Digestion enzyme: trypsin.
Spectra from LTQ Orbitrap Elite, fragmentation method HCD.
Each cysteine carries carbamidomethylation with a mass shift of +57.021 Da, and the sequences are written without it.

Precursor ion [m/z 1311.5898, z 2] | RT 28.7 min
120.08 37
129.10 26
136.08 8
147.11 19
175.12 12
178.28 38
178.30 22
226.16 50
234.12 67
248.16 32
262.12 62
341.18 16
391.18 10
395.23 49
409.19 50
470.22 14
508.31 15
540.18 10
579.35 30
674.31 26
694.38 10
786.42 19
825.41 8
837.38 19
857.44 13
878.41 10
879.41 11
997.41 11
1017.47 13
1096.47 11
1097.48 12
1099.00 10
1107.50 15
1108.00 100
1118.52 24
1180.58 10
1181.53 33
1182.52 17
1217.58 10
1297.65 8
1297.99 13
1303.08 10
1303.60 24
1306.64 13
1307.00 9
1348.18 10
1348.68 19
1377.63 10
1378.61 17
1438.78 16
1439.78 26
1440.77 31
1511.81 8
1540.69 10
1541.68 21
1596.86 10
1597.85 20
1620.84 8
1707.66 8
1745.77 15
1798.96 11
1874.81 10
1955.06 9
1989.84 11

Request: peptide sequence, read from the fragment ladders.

Precursor m/z = 1311.5898, charge = 2+, neutral mass = 2621.165 Da.

The y ladder begins at 19.018 (water plus a proton) and is read from the C-terminus:
y1 147.11: +128.09 = K
y2 248.16: +101.05 = T
y3 395.23: +147.07 = F
y4 508.31: +113.08 = L/I
y5 579.35: +71.04 = A
y6 694.38: +115.03 = D
y7 857.44: +163.06 = Y
y8 1017.47: +160.03 = C(+57.02)
y9 1118.52: +101.05 = T
y10 1217.58: +99.06 = V
y11 1377.63: +160.05 = C(+57.02)
y12 1540.69: +163.06 = Y
Intact peptide (MH+) less the final y ion: 1081.48 = a gap (residues unknown)

In the b series, reading runs from the N-terminus and begins at a proton (1.007):
b2 262.12: +261.11 = tentatively F + N, order unknown
b3 409.19: +147.07 = F
b(n) 878.41: +469.22 = a gap (residues unknown)

Joining the ladders at b 878.41 and y 1540.69: 204.08 = tentatively F + G, order unknown

Putting the steps together: {261.11}F{469.22}{204.08}YCVTCYDALFTK. This is not a full sequence. I and L are not distinguished.

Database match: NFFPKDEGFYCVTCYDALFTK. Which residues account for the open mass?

Gap 261.11 -> NF (261.111)
Gap 469.22 -> PKDE (469.217)
Gap 204.08 -> GF (204.090)
Total: 2621.161 Da calculated, 2621.165 Da from the precursor.

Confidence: firm, 99%
Peak annotations:
- 234.12: a2
- 262.12: b2
- 409.19: b3
- 395.23: y3
- 120.08: imm F
- 248.16: y2
- 579.35: y5
- 674.31: int(PKDEGF)
- 129.10: y1-H2O
- 1118.52: y9
- 147.11: y1
- 341.18: int(PKD)
- 508.31: y4
- 1107.50: y18²⁺
- 470.22: int(PKDE)
- 1017.47: y8
- 857.44: y7
- 879.41: b7+i
- 694.38: y6
- 878.41: b7
- 1303.08: parent-NH3²⁺
- 1377.63: y11
- 1540.69: y12
- 391.18: b3-H2O
- 1217.58: y10
- 136.08: imm Y